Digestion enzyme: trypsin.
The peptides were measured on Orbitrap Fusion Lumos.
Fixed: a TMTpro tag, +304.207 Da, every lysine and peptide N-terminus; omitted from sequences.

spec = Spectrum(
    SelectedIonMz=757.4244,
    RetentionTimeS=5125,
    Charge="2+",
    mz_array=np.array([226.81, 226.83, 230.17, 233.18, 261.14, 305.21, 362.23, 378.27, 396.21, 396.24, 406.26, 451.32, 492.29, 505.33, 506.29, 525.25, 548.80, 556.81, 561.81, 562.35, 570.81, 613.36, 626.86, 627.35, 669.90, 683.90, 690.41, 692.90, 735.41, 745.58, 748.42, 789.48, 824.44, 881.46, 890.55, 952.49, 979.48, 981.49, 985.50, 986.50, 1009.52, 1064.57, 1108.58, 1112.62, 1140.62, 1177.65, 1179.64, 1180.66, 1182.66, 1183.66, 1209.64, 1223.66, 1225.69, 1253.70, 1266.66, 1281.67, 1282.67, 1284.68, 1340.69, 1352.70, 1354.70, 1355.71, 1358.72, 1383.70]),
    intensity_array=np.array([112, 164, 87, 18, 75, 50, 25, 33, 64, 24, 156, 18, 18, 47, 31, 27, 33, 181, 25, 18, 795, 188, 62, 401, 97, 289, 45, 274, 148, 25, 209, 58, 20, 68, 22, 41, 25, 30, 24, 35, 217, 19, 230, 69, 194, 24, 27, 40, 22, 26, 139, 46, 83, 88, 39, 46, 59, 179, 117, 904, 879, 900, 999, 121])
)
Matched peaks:
| m/z | ion |
|---|---|
| 261.14 | y2+ +LE |
| 525.25 | y4+ +E[Cation:Na]I |
| 824.44 | y7+ +VVT |
| 881.46 | y8+ +G |
| 952.49 | y9+ +A |
| 1009.52 | y10+ +G |
| 1108.58 | y11+ +V |
| 406.26 | b1+ +T |
| 505.33 | b2+ +V |
| 562.35 | b3+ +G |
| 690.41 | b5+ +AG |
| 789.48 | b6+ +V |
| 1140.62 | b9+ +VTE[Cation:Na] |
| 1253.70 | b10+ +I |
| 378.27 | a1+ |
| 1112.62 | a9+ |
| 748.42 | precursor-H2O++ |
| 305.21 | cleaved tag |
Call: TVGAGVVTEILE, carrying a sodium ion in place of a proton (+21.982 Da) at an undetermined site (90%)
Protein match: Elongation factor Tu (tuf, Q6MJ00)
Protein's organism: Bdellovibrio bacteriovorus